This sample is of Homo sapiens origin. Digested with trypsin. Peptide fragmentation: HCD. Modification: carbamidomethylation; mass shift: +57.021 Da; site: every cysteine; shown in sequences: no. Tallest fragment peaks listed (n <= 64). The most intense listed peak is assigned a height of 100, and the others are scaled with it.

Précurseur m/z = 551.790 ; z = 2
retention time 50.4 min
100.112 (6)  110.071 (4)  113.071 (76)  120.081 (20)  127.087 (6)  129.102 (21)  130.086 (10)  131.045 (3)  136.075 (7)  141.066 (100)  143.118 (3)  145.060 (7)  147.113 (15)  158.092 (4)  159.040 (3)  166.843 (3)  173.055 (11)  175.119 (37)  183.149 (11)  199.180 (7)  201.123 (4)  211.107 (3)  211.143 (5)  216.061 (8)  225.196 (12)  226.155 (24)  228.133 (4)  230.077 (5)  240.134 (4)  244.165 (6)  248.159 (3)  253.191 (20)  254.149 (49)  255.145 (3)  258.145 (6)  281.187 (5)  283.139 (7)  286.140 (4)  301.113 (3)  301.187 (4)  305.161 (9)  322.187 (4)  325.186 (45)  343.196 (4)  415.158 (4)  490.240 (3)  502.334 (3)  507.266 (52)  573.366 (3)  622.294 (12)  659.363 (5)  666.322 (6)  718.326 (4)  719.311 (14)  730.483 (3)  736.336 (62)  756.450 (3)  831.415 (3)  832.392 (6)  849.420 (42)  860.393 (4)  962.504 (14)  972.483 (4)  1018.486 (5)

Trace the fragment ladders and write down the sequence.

The precursor at m/z 551.790 with charge 2+ has a neutral mass of 1101.565 Da.

y series, read from the C-terminus, beginning at water plus a proton (19.018):
y1 175.119: +156.101 = R
y2 322.187: +147.068 = F
y4 507.266: +185.079 = possibly A + N, or G + Q (order not shown)
y5 622.294: +115.028 = D
y6 736.336: +114.042 = N
y7 849.420: +113.084 = L/I
y8 962.504: +113.084 = L/I
MH+ exceeds the last y ion by 140.07, corresponding to P with the terminal +43.01

Take a proton (1.007) as the start and read the b series from the N-terminus:
b1 141.066: +140.059 = P with the terminal +43.01
b2 254.149: +113.083 = L/I

Putting the steps together: (+43.01)-PLLND{185.079}FR. This is not a full sequence. Mass does not tell L from I, so L stands for either.

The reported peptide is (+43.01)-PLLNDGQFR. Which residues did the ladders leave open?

185.079: GQ, 185.080 by calculation
The whole peptide comes to 1101.557 Da, against 1101.565 measured.

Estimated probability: 0.99
Fragment annotation:
mz,ion
113.071,a1+
120.081,F immonium
141.066,b1+
145.060,int(DG-CO)
158.092,y1-NH3+
173.055,int(DG)
175.119,y1+
226.155,a2+
228.133,int(LN)
230.077,int(ND)
254.149,b2+
301.113,int(DGQ)
305.161,y2-NH3+
322.187,y2+
415.158,int(NDGQ)
490.240,y4-NH3+
507.266,y4+
622.294,y5+
718.326,y6-H2O+
719.311,y6-NH3+
736.336,y6+
831.415,y7-H2O+
832.392,y7-NH3+
849.420,y7+
962.504,y8+